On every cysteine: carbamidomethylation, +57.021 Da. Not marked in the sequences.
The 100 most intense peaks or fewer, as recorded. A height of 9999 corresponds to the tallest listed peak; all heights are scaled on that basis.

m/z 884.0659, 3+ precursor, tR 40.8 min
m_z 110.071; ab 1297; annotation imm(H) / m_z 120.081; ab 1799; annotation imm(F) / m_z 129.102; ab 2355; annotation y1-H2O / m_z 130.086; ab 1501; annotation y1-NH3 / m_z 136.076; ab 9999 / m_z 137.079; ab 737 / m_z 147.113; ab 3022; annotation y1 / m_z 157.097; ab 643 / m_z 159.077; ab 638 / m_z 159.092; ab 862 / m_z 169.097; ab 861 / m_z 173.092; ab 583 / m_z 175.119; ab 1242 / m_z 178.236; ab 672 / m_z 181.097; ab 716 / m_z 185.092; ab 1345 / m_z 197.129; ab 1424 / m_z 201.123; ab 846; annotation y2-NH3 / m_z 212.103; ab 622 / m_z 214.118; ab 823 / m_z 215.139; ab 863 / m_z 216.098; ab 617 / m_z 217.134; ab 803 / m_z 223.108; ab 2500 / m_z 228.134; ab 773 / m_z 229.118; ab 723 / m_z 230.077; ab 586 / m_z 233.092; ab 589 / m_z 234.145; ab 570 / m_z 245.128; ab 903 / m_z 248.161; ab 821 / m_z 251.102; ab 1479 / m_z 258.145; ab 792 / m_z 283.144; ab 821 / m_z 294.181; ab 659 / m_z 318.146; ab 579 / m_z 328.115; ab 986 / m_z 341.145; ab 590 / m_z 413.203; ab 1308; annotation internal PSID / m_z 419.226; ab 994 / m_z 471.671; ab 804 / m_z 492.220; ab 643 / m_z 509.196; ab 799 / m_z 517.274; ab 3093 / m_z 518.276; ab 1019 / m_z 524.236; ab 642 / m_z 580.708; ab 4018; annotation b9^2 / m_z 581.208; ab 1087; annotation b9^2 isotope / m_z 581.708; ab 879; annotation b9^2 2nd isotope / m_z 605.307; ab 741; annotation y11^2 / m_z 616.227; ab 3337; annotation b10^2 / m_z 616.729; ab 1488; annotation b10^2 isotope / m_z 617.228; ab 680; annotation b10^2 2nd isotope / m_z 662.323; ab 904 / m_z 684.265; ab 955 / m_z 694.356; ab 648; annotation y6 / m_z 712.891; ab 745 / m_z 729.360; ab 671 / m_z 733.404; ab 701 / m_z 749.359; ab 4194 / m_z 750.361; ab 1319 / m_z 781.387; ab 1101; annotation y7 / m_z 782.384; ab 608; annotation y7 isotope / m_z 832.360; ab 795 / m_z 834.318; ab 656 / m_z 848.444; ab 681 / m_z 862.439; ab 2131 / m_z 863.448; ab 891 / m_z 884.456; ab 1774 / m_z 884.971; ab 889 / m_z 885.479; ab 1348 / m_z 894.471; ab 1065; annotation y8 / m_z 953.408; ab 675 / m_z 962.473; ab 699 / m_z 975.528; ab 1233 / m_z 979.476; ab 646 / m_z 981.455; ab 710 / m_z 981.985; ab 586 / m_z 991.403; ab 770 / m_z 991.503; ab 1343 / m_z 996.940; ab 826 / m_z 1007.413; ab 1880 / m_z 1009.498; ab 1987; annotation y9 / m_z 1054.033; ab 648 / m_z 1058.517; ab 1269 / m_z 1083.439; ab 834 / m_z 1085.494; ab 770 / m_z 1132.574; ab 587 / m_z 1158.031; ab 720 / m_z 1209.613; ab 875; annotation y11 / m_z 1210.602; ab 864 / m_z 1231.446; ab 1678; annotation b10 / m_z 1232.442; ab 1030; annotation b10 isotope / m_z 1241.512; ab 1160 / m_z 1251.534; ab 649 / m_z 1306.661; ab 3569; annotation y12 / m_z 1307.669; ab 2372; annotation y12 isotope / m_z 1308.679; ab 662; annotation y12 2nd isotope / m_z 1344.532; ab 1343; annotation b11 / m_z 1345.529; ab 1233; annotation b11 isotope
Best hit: MSHMFNHCDALPSIDLSNFNTAK
Match confidence: fairly confident
Mods: only the fixed ones | Elemental formula: C113H172N32O36S3 | Mass error: -0.6 ppm | Share of listed intensity explained: 35% | Bonds covered: 9 of 22

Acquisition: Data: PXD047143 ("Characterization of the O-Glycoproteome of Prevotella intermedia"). Taxon: Prevotella intermedia ATCC 25611 = DSM 20706. Sample conditions: strain: ATCC 25611. The enzyme used for digestion was trypsin. MS instrument: Orbitrap Fusion Lumos.